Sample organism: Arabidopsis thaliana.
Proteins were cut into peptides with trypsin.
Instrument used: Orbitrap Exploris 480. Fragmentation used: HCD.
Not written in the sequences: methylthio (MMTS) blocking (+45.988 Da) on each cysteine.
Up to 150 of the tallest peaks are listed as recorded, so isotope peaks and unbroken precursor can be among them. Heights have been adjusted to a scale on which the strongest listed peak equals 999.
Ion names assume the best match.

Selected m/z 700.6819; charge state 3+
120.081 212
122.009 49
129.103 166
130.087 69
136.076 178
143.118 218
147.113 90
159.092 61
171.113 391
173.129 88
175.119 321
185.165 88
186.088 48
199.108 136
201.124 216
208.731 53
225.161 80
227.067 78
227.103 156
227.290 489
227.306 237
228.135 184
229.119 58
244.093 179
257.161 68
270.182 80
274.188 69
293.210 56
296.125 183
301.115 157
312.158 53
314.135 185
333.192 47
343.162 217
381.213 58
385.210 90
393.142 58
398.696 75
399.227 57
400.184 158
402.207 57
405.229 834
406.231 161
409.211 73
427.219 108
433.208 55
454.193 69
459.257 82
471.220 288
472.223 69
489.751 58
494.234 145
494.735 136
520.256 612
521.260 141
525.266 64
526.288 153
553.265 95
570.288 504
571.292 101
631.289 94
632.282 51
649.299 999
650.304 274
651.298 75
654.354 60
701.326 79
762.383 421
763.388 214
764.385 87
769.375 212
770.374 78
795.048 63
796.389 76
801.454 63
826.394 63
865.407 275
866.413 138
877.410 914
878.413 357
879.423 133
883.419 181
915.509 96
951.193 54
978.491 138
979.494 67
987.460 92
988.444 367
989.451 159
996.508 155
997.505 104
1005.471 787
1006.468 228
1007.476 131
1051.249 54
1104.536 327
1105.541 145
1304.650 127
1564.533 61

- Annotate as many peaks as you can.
  y1 = 175.12; y2 = 274.19; y3 = 405.23; y4 = 520.26; y5 = 649.30; y6 = 762.38; y7 = 877.41; y8 = 1005.47; y9 = 1104.54; y11 = 1304.65; b2 = 171.11; b3 = 270.18; b4 = 385.21; b6 = 570.29; b8 = 796.39; b9 = 883.42; b10 = 996.51; y2-NH3 = 257.16; y5-H2O = 631.29; y8-H2O = 987.46; y8-NH3 = 988.44; y8-H2O++ = 494.23; b6-NH3 = 553.27; b9-H2O = 865.41; b10-H2O = 978.49; a2 = 143.12; SI-CO internal = 173.13; GQ internal = 186.09; PE-CO internal = 199.11; SI internal = 201.12; PE internal = 227.10; VQ internal = 228.14; DI internal = 229.12; QD internal = 244.09; PES-H2O internal = 296.13; DGQ internal = 301.12; PES internal = 314.14; VQD internal = 343.16; VDGQ internal = 400.18; PESI internal = 427.22; PESIV internal = 526.29; y3 M+1 = 406.23; y8-H2O++ M+1 = 494.74; y4 M+1 = 521.26; b6 M+1 = 571.29; y5 M+1 = 650.30; y6 M+1 = 763.39; y6 M+2 = 764.39; b9-H2O M+1 = 866.41; y7 M+1 = 878.41; y7 M+2 = 879.42; b10-H2O M+1 = 979.49; y8-NH3 M+1 = 989.45; b10 M+1 = 997.51; y8 M+1 = 1006.47; y8 M+2 = 1007.48; y9 M+1 = 1105.54

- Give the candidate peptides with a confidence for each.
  {"VAVDGQPESIVQDIEN(deam)MVR": 0.99}